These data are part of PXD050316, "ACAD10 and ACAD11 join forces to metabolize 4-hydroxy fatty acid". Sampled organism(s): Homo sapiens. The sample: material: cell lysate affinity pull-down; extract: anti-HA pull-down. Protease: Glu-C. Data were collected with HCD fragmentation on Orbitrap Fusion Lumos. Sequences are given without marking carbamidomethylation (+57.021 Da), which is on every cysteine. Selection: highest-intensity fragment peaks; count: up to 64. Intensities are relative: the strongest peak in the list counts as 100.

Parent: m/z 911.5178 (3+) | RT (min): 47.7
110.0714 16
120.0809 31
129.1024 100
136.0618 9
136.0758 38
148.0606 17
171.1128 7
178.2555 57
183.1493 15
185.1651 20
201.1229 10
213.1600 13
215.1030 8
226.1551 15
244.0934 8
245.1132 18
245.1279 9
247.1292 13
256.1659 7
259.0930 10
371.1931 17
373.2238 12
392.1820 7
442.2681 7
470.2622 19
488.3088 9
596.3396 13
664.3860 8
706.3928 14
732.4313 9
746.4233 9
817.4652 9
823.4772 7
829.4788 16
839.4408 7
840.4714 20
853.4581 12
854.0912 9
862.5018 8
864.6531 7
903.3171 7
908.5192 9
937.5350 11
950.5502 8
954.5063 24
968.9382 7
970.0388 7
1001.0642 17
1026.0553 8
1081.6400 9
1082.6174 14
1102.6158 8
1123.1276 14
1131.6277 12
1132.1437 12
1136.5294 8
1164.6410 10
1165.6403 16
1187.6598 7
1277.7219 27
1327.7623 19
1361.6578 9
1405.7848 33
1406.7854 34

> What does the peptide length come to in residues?
Peptide length = 24 residues.

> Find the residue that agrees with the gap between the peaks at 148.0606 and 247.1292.
Gap 99.0686: valine (V), residue mass 99.0684.

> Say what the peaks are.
[(148.0606, "y1 +E"), (247.1292, "y2 +V"), (488.3088, "y4 +KL"), (732.4313, "y6 +PF"), (1102.6158, "y9 +IEQ"), (1327.7623, "y11 +PK"), (664.3860, "y11++"), (1082.6174, "y18++"), (1132.1437, "y19++ +V"), (215.1030, "b2 +VD"), (371.1931, "b4 +VG"), (470.2622, "b5 +V"), (706.3928, "b7 +VH"), (853.4581, "b8 +F"), (954.5063, "b9 +T"), (1164.6410, "b11 +PL"), (1277.7219, "b12 +I"), (1405.7848, "b13 +Q"), (1001.0642, "b18++"), (1123.1276, "b20++ +PF"), (442.2681, "a5"), (256.1659, "internal VGV"), (373.2238, "internal PFK"), (596.3396, "internal PKIEQ"), (110.0714, "immonium H"), (120.0809, "immonium F"), (1406.7854, "b13 13C")]

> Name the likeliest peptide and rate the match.
VDVGVVHFTPLIQPKIEQPFKLVE
P(correct): 0.99
Other possibilities: none